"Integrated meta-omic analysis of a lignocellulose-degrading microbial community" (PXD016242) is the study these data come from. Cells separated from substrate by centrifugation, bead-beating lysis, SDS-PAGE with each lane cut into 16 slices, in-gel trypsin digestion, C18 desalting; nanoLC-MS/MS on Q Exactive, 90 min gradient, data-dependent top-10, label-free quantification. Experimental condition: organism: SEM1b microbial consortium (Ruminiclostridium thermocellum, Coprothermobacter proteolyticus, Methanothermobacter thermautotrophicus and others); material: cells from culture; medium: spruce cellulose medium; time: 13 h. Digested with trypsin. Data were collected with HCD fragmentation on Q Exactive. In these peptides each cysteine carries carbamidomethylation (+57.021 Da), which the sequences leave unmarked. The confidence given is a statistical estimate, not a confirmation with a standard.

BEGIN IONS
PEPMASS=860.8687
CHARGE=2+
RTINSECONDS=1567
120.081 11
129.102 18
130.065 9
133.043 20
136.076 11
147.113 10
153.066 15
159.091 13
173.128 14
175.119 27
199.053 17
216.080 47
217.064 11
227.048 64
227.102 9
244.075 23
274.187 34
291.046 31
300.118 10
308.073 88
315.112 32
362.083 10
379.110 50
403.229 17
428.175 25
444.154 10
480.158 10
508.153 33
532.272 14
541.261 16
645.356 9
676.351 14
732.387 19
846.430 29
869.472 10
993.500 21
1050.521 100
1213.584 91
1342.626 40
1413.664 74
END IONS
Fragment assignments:
mz,ion
175.119,y1
274.187,y2
403.229,y3
532.272,y4
645.356,y5
732.387,y6
846.430,y7
993.500,y8
1050.521,y9
1213.584,y10
1342.626,y11
1413.664,y12
308.073,b2
379.110,b3
508.153,b4
244.075,b2-64
315.112,b3-64
444.154,b4-64
133.043,a1
480.158,a4
120.081,imm. F
136.076,imm. Y
Plausible peptides:
1) CM[Oxidation]AEYGFNSLEEVR, 99%
Molecular formula: C72H109N19O26S2 | Precursor mass error: -0.2 ppm | Matched intensity: 69% | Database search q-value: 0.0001 | Species: Acetivibrio thermocellus | Neutral mass: 1719.723 Da | Order not shown by the fragments: C1-M2